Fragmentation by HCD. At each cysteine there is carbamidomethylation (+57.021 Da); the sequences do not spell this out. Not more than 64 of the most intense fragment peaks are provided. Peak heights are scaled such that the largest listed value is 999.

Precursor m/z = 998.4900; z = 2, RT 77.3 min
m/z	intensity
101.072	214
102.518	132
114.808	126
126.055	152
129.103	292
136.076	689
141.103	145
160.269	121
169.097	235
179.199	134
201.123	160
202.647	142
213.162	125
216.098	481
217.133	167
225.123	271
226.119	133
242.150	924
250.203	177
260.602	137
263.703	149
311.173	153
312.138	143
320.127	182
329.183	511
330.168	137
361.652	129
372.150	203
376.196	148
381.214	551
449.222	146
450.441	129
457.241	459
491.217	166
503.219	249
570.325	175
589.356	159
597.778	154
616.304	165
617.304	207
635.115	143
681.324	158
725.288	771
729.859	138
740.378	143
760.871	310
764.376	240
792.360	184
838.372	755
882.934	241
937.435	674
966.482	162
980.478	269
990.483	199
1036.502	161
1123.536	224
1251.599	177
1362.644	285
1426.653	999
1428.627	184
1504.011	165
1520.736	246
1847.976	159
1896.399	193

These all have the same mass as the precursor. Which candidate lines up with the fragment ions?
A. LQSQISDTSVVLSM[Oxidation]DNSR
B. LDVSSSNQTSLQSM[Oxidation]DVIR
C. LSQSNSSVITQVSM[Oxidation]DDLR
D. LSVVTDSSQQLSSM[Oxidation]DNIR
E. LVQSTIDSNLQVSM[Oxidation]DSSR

A, sequence LQSQISDTSVVLSM[Oxidation]DNSR.

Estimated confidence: 0.99
Assignments:
376.196  y3
491.217  y4
725.288  y6
838.372  y7
937.435  y8
1036.502  y9
1123.536  y10
1426.653  y13
242.150  b2
329.183  b3
457.241  b4
570.325  b5
1362.644  y13-CH4SO
225.123  b2-NH3
311.173  b3-H2O
966.482  prec-CH4SO^2
101.072  immonium Q